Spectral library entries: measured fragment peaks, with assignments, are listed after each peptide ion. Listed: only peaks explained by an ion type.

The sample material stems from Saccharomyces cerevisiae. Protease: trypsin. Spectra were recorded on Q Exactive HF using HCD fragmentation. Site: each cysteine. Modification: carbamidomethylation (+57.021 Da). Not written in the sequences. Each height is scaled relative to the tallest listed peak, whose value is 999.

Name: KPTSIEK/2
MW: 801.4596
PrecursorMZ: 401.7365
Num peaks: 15
129.102 946 y1-H2O
130.086 317 y1-NH3
147.113 378 y1
199.108 94 b4-NH3 2+
226.155 90 b2
258.145 117 y2-H2O
276.155 64 y2
337.690 134 y6 2+
392.731 80 precursor-H2O 2+
393.225 196 precursor-NH3 2+
399.226 81 internal-PTSI
527.319 63 b5
577.320 184 y5
656.366 167 b6
674.373 999 y6
Confidence: very likely, 95%